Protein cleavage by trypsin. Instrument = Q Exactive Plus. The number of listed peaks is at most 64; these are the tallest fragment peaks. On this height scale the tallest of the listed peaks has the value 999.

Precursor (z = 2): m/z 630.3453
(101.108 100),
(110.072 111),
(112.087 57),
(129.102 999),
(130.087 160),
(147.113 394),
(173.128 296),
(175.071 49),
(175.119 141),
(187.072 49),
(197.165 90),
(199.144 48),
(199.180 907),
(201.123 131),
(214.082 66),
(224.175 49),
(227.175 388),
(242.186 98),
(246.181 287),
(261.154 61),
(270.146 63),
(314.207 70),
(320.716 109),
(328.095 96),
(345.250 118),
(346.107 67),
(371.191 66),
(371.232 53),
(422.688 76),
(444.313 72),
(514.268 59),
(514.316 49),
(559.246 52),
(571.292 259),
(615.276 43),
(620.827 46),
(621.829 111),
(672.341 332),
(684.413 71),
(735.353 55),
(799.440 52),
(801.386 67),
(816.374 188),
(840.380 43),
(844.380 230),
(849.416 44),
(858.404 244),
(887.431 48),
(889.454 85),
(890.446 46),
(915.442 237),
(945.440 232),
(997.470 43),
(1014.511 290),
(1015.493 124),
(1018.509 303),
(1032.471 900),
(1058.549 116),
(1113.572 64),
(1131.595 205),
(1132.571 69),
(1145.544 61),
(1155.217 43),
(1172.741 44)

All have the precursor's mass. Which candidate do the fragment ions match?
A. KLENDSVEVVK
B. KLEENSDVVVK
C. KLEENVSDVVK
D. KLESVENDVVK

B: KLEENSDVVVK.

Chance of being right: 99%
Identified fragments: 147.113 = y1 +K, 246.181 = y2 +V, 345.250 = y3 +V, 444.313 = y4 +V, 889.454 = y8, 1018.509 = y9 +E, 1131.595 = y10 +L, 242.186 = b2 +KL, 371.232 = b3 +E, 816.374 = b7, 915.442 = b8 +V, 1014.511 = b9 +V, 1113.572 = b10 +V, 129.102 = y1-H2O, 130.087 = y1-NH3, 224.175 = b2-H2O, 101.108 = a1, 621.829 = precursor-NH3^2
Likely co-fragmented peptide: LLSSGETGPQNR [z=2] - 175.119 = y1, 227.175 = b2, 314.207 = b3, 571.292 = y5, 672.341 = y6, 801.386 = y7, 858.404 = y8, 945.440 = y9, 1032.471 = y10